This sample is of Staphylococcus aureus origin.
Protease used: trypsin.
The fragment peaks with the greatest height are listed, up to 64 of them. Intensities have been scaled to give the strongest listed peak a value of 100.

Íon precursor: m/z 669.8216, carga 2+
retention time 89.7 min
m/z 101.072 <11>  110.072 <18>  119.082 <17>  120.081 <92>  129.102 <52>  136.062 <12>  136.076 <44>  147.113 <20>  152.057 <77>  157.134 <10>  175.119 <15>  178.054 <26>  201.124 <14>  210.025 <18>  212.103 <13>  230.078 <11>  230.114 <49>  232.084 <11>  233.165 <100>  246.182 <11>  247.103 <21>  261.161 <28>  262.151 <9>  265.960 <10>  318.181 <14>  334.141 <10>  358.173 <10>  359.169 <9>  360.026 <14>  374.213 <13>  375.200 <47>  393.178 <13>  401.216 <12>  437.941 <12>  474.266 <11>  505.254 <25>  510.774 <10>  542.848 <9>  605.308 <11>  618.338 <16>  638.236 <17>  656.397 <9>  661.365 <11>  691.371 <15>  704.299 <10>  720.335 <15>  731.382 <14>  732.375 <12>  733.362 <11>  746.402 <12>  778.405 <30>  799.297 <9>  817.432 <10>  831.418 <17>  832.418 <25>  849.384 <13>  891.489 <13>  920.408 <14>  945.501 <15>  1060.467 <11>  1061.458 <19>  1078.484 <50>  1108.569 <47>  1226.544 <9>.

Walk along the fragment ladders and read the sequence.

The 2+ precursor ion, m/z 669.8216, has neutral mass 1337.629 Da.

y ladder as read from the C-terminus, with water plus a proton (19.018) as the base:
y2 247.103: +228.085 = possibly M + P, or N + N (order not shown)
y3 375.200: +128.097 = K
y4 474.266: +99.066 = V
y5 605.308: +131.042 = M
y6 720.335: +115.027 = D
y7 849.384: +129.049 = E
y8 920.408: +71.024 = A
y10 1078.484: +158.076 = possibly A + S, or G + T (order not shown)
From the last y ion to the intact peptide (MH+): 260.15 = possibly F + L/I (order not shown)

We read the b series from the N-terminus, starting from a proton (1.007):
b2 261.161: +260.154 = possibly F + L/I (order not shown)
b3 318.181: +57.020 = G

From b 318.181, y 920.408 and the neutral mass: 101.05 = T

What the steps support is <260.154>GTAEDMVK<228.085>; they leave the rest open.

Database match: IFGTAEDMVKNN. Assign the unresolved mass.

Gap 260.154 -> IF (260.152)
Gap 228.085 -> NN (228.086)
Total: 1337.629 Da calculated, 1337.629 Da from the precursor.

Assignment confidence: firm, 99%
Peak identities: 120.08 is imm(F), 212.10 is internal-GTA-H2O, 230.08 is y2-NH3, 230.11 is internal-GTA, 233.17 is a2, 247.10 is y2, 261.16 is b2, 318.18 is b3, 358.17 is y3-NH3, 375.20 is y3, 401.22 is b4-H2O, 474.27 is y4, 605.31 is y5, 720.34 is y6, 849.38 is y7, 920.41 is y8, 1060.47 is y10-H2O, 1061.46 is y10-NH3, 1078.48 is y10